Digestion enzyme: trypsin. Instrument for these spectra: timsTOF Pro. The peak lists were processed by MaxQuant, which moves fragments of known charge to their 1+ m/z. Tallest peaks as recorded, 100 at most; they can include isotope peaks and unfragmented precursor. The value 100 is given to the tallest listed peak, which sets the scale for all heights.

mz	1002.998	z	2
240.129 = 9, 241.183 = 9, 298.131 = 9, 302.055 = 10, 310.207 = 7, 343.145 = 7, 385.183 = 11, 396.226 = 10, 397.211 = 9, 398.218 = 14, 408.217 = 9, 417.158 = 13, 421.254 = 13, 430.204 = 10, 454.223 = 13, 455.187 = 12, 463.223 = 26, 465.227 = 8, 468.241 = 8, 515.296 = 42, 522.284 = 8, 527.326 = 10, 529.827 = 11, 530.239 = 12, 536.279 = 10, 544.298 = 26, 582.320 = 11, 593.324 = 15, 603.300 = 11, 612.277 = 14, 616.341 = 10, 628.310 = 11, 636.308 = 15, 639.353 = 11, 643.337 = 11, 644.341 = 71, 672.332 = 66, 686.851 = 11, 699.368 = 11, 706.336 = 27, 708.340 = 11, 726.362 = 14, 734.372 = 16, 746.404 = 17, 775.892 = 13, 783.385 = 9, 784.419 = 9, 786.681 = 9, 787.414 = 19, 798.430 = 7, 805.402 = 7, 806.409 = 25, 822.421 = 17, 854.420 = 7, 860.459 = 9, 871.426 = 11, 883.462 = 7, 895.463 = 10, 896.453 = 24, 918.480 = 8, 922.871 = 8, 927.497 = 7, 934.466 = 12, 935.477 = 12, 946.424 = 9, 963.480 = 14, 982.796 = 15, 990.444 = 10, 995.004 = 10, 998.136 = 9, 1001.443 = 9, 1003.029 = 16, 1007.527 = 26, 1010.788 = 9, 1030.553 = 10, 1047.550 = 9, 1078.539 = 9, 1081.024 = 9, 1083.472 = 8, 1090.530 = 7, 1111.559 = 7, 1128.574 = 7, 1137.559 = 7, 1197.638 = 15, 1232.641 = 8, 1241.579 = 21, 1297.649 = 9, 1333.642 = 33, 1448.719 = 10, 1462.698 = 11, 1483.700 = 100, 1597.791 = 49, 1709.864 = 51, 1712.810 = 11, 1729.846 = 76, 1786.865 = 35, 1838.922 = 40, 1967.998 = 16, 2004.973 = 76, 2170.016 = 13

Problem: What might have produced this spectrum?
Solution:
1. AFGPGLEPTGC[Carbamidomethyl]IVDKPAEF 90%

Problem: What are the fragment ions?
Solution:
- b5, 430.204
- y4, 463.223
- int. PTGC[Carbamidomethyl]IV, 628.310
- a7, 644.341
- b7, 672.332
- y6, 706.336
- y7-H2O, 787.414
- y7, 805.402
- y8, 918.480
- y9, 1078.539
- y12, 1333.642
- y13, 1462.698
- y16-NH3, 1712.810
- y16, 1729.846
- y17, 1786.865
- precursor, 2004.973